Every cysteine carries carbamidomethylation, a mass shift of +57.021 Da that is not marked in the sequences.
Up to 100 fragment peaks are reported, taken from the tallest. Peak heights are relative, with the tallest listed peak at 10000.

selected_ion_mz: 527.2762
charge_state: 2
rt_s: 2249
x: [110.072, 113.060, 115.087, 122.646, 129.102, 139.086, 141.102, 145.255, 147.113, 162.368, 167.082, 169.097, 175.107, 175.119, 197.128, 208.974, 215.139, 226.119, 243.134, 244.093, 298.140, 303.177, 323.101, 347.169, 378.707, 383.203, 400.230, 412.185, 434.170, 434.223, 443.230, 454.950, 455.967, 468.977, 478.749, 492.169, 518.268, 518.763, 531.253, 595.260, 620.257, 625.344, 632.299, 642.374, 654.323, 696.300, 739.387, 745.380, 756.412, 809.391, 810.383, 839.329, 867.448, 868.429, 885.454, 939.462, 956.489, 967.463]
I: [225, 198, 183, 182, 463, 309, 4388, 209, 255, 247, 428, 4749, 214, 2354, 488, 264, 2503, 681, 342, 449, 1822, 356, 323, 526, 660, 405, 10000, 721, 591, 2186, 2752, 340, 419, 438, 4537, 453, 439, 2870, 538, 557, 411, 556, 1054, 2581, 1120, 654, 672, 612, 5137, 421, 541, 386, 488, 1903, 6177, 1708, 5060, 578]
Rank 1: PAENNKPQR
Reliability: 0.99
Also possible: none close
Modified residues: none | Formula: C43H72N16O15 | Monoisotopic mass: 1052.5363 Da | Intensity explained: 81% | Bonds covered: 7 of 8 | Source protein: Mitochondrial mRNA pseudouridine synthase RPUSD3 (RPUSD3, Q6P087) | Observed mass: 1052.538 Da
Identified fragments:
400.230: y3
885.454: y7
756.412: y6
956.489: y8
169.097: b2
478.749: y8++
141.102: a2
518.763: p-NH3++
443.230: y7++
642.374: y5
175.119: y1
434.223: y7-H2O++
868.429: y7-NH3
298.140: b3
939.462: y8-NH3
654.323: b6
412.185: b4
226.119: PQ internal
739.387: y6-NH3
378.707: y6++
625.344: y5-NH3
867.448: y7-H2O
244.093: EN internal
518.268: p-H2O++
383.203: y3-NH3
303.177: y2

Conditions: The origin of the sample is Homo sapiens. How were the ions fragmented? By HCD.